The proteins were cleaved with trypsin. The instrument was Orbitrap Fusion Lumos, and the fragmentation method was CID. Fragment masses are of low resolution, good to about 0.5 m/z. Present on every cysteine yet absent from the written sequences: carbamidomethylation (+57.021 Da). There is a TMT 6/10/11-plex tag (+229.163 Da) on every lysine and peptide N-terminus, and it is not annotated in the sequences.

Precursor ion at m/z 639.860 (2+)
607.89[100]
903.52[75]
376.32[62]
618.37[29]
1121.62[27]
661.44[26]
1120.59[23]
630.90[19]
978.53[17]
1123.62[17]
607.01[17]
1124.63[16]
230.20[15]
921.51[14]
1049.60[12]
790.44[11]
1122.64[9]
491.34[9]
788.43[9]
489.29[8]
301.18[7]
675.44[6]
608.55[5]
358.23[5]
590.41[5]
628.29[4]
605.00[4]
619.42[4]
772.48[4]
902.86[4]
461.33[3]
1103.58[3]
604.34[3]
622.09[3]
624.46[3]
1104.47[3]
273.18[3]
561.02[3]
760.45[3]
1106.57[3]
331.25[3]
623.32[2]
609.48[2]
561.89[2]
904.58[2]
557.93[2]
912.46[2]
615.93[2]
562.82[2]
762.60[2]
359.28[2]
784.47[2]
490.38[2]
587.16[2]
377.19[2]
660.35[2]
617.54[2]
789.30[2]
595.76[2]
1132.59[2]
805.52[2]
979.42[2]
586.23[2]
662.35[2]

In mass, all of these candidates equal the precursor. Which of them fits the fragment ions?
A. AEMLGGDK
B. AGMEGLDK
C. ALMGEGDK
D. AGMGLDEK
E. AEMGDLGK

AGMEGLDK, option B. b and y ions matched to peaks: 10 for A, 16 for B, 7 for C, 9 for D and 10 for E.

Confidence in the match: confident
Identified fragments: 376.32 y1, 491.34 y2, 604.34 y3, 661.44 y4, 331.25 y4++, 790.44 y5, 921.51 y6, 978.53 y7, 301.18 b1, 358.23 b2, 489.29 b3, 618.37 b4, 675.44 b5, 788.43 b6, 903.52 b7, 772.48 y5-H2O, 273.18 a1, 590.41 a4, 760.45 a6, 630.90 parent-H2O++, 377.19 y1 13C, 490.38 b3 13C, 619.42 b4 13C, 662.35 y4 13C, 789.30 b6 13C, 979.42 y7 13C